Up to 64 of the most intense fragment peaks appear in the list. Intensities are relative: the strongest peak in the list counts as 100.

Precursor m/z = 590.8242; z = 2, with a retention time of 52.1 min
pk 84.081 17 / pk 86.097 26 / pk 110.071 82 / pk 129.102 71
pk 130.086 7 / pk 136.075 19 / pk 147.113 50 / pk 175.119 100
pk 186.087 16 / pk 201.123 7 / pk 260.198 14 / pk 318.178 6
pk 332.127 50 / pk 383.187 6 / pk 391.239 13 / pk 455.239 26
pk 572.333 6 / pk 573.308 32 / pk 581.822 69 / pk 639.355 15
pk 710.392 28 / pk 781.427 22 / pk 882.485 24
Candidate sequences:
* QGLTAAAIHGNK 99%
Chemical formula: C50H85N17O16 | Error: -1.8 ppm | Explained intensity: 66% | Backbone bonds with an ion: 8 of 11 | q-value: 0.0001 | Precursor neutral mass: 1179.634 Da | Order taken from the database: Q1-G2, A7-I8, G10-N11
Labelled peaks:
pk 84.081 17 "K-17 immonium" / pk 86.097 26 "L/I immonium" / pk 110.071 82 "H immonium" / pk 129.102 71 "y1-18"
pk 130.086 7 "y1-17" / pk 136.075 19 "?" / pk 147.113 50 "y1" / pk 175.119 100 "?"
pk 186.087 16 "b2" / pk 201.123 7 "?" / pk 260.198 14 "?" / pk 318.178 6 "y3"
pk 332.127 50 "?" / pk 383.187 6 "b4-17" / pk 391.239 13 "?" / pk 455.239 26 "y4"
pk 572.333 6 "?" / pk 573.308 32 "?" / pk 581.822 69 "precursor-18^2" / pk 639.355 15 "y6"
pk 710.392 28 "y7" / pk 781.427 22 "y8" / pk 882.485 24 "y9"

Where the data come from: Derived from Pseudomonas putida KT2440. Enzymatic digestion was performed using trypsin. For these measurements the instrument was LTQ Orbitrap XL.